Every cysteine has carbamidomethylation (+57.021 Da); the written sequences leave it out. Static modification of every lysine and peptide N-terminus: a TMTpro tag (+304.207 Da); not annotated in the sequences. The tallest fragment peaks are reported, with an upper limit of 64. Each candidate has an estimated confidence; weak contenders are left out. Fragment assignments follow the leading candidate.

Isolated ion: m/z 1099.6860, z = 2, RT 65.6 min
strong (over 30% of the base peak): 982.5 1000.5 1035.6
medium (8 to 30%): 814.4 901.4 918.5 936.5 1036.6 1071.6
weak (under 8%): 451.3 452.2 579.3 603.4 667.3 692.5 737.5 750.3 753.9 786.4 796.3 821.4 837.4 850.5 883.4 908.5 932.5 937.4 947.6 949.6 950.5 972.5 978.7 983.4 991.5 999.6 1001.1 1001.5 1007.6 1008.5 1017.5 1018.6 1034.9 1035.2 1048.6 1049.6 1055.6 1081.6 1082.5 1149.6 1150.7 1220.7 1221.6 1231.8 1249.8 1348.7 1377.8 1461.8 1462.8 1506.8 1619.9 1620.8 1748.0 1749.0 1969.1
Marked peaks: 737.5 [b1], 1461.8 [y10], 1748.0 [b10], 949.6 [y5], 1506.8 [b8], 1619.9 [b9], 1249.8 [b6], 1220.7 [y8], 978.7 [b3], 451.3 [y1], 1049.6 [b4], 692.5 [y3], 1377.8 [b7], 1150.7 [b5], 850.5 [b2], 821.4 [y4], 1231.8 [b6-H2O], 1462.8 [y10 M+1], 1620.8 [b9 M+1], 1221.6 [y8 M+1], 1749.0 [b10 M+1], 950.5 [y5 M+1], 579.3 [y2]
Candidate: KLQATVQELQK (prob. 90%)
Modifications: only the fixed ones
Intensity explained: 12%
From protein: Coronin-1A (CORO1A, P31146)
Position in protein: 439-449
Measured neutral mass: 2197.357 Da
Order not fixed by the main ion series: none

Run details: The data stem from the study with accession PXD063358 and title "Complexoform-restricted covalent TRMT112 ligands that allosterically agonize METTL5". The analysed material came from Homo sapiens. Chemical proteomic (activity-based protein profiling) study of bicyclopyrrolidine acrylamide stereoprobes to find proteins they engage stereoselectively in human cancer cells, leading to a TRMT112 ligand that acts only in the METTL5 complex. These runs are fractions of one TMT multiplex from protein-directed ABPP in Ramos cells pretreated with non-alkyne competitors or DMSO and then with stereomatched alkyne probes. Sample conditions: strain: Ramos; material: cells; extract: streptavidin enrichment of probe-labelled proteins (protein-directed ABPP); method: TMT multiplex, MS3, Orbitrap; multiplexed conditions: DMSO or competitors FWG-1A, FWG-1B, FWG-2A, FWG-2B (50 µM, 3 h) followed by alkyne probes FWG-3A, FWG-3B, FWG-4A, FWG-4B (10 µM, 1 h); fraction: 09. Digestion: trypsin. Acquired with CID fragmentation. Fragment tolerance: 0.5 m/z.